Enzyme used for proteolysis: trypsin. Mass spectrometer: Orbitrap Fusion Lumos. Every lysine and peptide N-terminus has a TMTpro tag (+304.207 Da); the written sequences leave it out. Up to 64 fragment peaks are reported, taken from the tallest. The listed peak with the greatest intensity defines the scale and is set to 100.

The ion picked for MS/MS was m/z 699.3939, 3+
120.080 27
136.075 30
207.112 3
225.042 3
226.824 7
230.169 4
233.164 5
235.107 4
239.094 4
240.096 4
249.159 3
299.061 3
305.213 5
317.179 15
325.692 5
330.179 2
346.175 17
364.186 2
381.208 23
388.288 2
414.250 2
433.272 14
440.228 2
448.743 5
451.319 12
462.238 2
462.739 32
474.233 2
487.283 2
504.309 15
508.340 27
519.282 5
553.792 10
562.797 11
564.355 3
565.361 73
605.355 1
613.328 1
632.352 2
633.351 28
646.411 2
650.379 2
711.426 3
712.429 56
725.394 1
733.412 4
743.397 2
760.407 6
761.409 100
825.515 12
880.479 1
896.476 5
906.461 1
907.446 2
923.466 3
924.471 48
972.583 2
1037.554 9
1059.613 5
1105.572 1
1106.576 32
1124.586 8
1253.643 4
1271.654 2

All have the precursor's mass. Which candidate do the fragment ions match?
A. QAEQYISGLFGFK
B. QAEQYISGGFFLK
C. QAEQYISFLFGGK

Option C: QAEQYISFLFGGK.

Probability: 0.99
Peaks accounted for:
Imm-F 120.080
Imm-Y 136.075
internal SF-CO 207.112
internal SF 235.107
tag ion 305.213
internal YIS-H2O 346.175
internal YIS 364.186
b1 433.272
y1 451.319
b2-NH3 487.283
b2 504.309
y2 508.340
y3 565.361
a3 605.355
b3 633.351
y4 712.429
a4 733.412
b4-H2O 743.397
b4 761.409
y5 825.515
a5 896.476
b5-H2O 906.461
b5-NH3 907.446
b5 924.471
y6 972.583
b6 1037.554
y7 1059.613
b7-H2O 1106.576
b7 1124.586
b8-H2O 1253.643
b8 1271.654